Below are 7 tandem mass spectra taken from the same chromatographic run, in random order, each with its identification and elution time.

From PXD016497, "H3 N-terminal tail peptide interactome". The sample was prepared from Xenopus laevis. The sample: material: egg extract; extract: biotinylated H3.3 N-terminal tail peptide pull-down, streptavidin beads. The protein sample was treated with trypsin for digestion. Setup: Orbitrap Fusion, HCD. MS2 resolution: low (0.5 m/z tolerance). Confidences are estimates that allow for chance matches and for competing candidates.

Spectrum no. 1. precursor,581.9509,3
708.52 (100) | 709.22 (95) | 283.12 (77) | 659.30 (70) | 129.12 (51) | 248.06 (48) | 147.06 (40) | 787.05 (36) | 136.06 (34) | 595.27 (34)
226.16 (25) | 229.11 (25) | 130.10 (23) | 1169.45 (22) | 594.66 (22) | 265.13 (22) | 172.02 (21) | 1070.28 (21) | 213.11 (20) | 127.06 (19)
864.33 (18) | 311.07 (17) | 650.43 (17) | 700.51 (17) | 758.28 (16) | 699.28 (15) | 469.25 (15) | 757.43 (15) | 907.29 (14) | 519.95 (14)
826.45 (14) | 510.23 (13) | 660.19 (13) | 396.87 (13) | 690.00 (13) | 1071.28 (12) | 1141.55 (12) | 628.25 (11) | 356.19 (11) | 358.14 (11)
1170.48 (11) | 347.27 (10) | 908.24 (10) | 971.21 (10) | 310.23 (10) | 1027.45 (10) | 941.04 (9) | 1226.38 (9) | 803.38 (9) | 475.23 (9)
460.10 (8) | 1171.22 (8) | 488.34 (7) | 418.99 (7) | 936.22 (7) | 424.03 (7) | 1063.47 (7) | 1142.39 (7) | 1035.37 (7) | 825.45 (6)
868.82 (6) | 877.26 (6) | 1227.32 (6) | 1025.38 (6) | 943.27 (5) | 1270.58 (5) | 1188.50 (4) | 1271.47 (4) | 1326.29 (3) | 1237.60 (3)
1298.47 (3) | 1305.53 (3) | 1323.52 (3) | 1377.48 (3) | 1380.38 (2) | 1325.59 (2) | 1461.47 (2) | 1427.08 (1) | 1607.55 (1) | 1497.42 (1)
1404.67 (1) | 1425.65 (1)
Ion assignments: 129.12 (y1-H2O) | 136.06 (imm Y) | 147.06 (y1) | 172.02 (b2) | 229.11 (b3) | 248.06 (y2) | 310.23 (b4-H2O) | 311.07 (b4-NH3) | 347.27 (y3) | 396.87 (y9 3+) | 510.23 (y4) | 595.27 (y9 2+) | 650.43 (y10-H2O 2+) | 659.30 (y10 2+) | 699.28 (b12 2+) | 708.52 (y11 2+) | 758.28 (y12 2+) | 787.05 (y13 2+) | 1188.50 (y9)
Proposed peptides:
* GNGVVEFRDMEYVTK | 99%
Recorded at 52.1 min

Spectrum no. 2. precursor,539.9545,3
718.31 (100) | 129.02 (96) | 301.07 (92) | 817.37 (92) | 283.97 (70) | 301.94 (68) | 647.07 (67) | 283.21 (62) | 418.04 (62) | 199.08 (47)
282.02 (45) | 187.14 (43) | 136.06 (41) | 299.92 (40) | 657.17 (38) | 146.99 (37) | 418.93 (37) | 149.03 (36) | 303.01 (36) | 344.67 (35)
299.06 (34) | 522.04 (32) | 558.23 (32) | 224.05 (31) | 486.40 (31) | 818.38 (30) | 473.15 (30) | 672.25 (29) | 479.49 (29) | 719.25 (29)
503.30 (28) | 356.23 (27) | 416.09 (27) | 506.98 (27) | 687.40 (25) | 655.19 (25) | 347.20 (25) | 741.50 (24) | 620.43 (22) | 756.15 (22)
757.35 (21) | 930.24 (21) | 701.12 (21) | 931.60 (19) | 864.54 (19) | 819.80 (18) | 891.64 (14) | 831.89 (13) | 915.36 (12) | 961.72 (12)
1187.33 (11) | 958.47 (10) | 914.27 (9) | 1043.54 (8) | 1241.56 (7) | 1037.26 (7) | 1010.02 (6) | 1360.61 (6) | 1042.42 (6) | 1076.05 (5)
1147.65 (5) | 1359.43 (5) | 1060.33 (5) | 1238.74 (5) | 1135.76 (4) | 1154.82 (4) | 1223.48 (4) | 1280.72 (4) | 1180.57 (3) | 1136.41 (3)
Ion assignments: 129.02 (y1-H2O) | 146.99 (y1) | 187.14 (b2) | 347.20 (y3) | 418.04 (y4) | 486.40 (b10 2+) | 522.04 (y10 2+) | 647.07 (y6) | 701.12 (y7-NH3) | 718.31 (y7) | 719.25 (y7 M+1) | 817.37 (y8) | 818.38 (y8 M+1) | 930.24 (y9) | 1043.54 (y10)
Proposed peptides:
* VSGVECLIVANDATVK | 99%
Recorded at 80.5 min

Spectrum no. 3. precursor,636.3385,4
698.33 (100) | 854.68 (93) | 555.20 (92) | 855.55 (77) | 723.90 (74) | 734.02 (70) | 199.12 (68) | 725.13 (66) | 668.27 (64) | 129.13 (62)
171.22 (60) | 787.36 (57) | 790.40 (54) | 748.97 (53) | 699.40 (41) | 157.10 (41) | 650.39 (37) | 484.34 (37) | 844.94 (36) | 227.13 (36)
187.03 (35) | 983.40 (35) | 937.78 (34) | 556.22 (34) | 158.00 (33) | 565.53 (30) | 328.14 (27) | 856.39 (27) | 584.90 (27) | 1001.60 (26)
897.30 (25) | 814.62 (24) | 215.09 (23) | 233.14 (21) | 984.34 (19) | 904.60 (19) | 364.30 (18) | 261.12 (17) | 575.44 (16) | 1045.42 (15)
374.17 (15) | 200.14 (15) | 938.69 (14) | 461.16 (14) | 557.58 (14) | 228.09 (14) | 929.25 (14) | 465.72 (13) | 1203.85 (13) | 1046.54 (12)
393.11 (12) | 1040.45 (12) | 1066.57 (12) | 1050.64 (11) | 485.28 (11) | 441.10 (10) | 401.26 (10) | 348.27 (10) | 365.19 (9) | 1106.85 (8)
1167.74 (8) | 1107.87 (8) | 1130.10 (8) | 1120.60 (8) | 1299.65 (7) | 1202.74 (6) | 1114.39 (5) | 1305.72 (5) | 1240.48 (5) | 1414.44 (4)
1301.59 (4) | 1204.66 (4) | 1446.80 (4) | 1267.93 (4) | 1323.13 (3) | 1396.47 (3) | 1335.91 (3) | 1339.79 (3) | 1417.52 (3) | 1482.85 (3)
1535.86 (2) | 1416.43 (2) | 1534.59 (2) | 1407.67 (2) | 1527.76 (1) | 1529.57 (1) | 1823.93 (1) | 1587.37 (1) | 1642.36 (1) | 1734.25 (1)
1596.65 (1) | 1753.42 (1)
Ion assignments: 348.27 (y3) | 461.16 (y4) | 484.34 (b4) | 485.28 (b4 M+1) | 555.20 (b5) | 556.22 (b5 M+1) | 584.90 (y10 2+) | 650.39 (y11 2+) | 668.27 (b6) | 723.90 (y12 2+) | 844.94 (y14 2+) | 929.25 (y16-H2O 2+ or y16-NH3 2+) | 937.78 (y16 2+) | 983.40 (b9) | 984.34 (b9 M+1) | 1299.65 (y11) | 1446.80 (y12)
Proposed peptides:
* RVVEALGEELFMEAHKEILNSK | 99%
Recorded at 77.3 min

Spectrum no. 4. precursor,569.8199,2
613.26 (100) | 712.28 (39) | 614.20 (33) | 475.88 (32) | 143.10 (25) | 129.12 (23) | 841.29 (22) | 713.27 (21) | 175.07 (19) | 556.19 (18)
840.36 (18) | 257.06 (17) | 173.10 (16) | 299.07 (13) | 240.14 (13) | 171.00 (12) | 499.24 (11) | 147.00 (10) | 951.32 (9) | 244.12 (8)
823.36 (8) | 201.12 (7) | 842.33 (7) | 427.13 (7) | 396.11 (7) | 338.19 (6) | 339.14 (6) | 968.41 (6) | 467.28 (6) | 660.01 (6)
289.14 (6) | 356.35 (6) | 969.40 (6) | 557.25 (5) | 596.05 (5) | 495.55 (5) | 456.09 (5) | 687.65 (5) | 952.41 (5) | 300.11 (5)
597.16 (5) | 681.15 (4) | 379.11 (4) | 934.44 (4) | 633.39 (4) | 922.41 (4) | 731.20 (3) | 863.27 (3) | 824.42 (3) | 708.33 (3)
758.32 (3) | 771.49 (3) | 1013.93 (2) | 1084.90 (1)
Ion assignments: 143.10 (a2) | 171.00 (b2) | 175.07 (y1) | 289.14 (y2) | 299.07 (b3) | 427.13 (b4) | 499.24 (y4) | 556.19 (y5) | 557.25 (y5 M+1) | 613.26 (y6) | 614.20 (y6 M+1) | 712.28 (y7) | 713.27 (y7 M+1) | 823.36 (y8-NH3) | 824.42 (y8-NH3 M+1) | 840.36 (y8) | 951.32 (y9-NH3) | 952.41 (y9-NH3 M+1) | 968.41 (y9)
Proposed peptides:
* GLQQVGGPLNR | 99%
Recorded at 30.2 min

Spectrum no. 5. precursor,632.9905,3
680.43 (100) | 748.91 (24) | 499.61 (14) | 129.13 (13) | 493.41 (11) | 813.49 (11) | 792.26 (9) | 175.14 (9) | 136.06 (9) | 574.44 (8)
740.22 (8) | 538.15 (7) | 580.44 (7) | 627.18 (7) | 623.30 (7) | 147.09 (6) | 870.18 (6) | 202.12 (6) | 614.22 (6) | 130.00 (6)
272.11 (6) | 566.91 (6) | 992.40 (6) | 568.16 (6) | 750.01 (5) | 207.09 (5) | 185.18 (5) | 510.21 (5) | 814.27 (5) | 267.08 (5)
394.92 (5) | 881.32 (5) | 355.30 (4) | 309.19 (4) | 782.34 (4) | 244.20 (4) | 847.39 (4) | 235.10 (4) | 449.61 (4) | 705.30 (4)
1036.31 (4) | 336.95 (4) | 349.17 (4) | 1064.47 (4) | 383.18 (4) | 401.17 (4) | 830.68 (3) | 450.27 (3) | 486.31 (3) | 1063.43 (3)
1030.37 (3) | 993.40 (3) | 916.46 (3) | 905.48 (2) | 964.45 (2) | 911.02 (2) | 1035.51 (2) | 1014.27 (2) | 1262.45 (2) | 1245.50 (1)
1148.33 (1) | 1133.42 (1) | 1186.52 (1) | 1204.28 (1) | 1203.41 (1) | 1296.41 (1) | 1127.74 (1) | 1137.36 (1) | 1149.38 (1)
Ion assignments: 136.06 (imm Y) | 175.14 (y1) | 244.20 (a3) | 272.11 (b3) | 383.18 (b4-H2O) | 401.17 (b4) | 499.61 (y12 3+) | 538.15 (b5) | 574.44 (y14-H2O 3+ or y9 2+) | 680.43 (y11 2+) | 748.91 (y12 2+) | 813.49 (y13 2+) | 870.18 (y14 2+) | 905.48 (y15 2+)
Proposed peptides:
* SAIEHPNSYPEVLRER | 99%
Recorded at 28.9 min

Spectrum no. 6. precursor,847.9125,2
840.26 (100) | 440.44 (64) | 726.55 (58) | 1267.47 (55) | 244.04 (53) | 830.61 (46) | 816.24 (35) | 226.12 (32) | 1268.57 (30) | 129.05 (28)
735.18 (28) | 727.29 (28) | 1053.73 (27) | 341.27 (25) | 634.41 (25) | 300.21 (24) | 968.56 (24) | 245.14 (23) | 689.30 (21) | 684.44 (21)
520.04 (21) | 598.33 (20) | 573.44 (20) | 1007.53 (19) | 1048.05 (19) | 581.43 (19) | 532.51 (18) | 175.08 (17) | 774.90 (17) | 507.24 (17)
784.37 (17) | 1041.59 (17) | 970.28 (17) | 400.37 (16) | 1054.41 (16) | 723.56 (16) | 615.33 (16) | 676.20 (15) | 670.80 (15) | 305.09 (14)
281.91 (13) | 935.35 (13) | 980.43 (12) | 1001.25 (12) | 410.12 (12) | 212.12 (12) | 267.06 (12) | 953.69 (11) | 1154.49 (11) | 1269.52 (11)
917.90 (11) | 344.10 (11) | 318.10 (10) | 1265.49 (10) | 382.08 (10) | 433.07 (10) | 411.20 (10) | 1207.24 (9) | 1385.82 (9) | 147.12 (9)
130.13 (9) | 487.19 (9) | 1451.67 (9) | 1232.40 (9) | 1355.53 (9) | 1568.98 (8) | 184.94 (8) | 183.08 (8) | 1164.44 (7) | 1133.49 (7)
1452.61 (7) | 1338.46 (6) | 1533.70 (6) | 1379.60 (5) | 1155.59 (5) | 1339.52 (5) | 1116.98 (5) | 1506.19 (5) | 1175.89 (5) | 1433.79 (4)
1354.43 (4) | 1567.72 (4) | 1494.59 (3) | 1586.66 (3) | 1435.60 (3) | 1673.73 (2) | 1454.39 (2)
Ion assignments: 129.05 (y1-H2O) | 147.12 (y1) | 226.12 (y2-H2O or b2-H2O) | 244.04 (y2 or b2) | 341.27 (b3 or y3-NH3) | 410.12 (b4-H2O) | 507.24 (b5-H2O) | 634.41 (y12 2+) | 726.55 (y14 2+ or b14 2+) | 727.29 (b7) | 840.26 (y8) | 935.35 (b9-NH3) | 968.56 (y9) | 1232.40 (b12-H2O) | 1267.47 (y12) | 1268.57 (y12 M+1) | 1354.43 (y13) | 1451.67 (y14 or b14)
Proposed peptides:
* (ac)-SNPSPMAKPSNPSNPK | 99%
Recorded at 19.4 min

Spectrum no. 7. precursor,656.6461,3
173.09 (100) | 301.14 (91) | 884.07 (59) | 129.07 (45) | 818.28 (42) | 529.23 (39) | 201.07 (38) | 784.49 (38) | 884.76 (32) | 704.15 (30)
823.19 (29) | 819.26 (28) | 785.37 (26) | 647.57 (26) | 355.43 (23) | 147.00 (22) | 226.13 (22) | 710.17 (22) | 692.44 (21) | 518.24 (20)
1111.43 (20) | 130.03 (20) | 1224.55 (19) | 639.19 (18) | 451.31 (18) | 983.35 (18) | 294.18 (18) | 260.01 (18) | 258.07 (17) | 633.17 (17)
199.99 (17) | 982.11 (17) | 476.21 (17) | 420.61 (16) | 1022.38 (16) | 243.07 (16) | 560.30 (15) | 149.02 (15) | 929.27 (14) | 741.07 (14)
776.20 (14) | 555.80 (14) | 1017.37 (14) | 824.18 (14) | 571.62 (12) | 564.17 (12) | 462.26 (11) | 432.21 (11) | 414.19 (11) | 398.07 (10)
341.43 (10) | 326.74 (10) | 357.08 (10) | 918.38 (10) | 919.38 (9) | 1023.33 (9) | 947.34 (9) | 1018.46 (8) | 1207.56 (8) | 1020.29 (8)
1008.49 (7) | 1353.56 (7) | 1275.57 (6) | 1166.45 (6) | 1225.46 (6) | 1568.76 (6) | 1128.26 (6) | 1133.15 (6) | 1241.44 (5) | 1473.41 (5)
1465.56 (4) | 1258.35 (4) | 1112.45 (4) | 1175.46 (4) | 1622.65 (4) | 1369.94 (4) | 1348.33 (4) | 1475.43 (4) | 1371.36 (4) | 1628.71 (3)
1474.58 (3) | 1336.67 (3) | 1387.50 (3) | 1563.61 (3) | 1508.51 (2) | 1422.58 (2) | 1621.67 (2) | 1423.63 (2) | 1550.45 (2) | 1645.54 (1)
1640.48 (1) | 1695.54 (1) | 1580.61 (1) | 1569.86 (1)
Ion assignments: 129.07 (y1-H2O) | 147.00 (y1) | 258.07 (y2-NH3) | 260.01 (b2) | 476.21 (b8 2+) | 518.24 (y4) | 564.17 (b5-NH3 or y10-H2O 2+) | 633.17 (y5) | 704.15 (y6) | 710.17 (b6) | 818.28 (y7) | 823.19 (b7) | 824.18 (b7 M+1) | 929.27 (y8-NH3) | 1017.37 (y9) | 1018.46 (y9 M+1) | 1022.38 (b9) | 1023.33 (b9 M+1) | 1241.44 (y11-NH3) | 1258.35 (y11) | 1387.50 (y12)
Proposed peptides:
* MQALHELQAQNADNEQK | 99%
Recorded at 22.3 min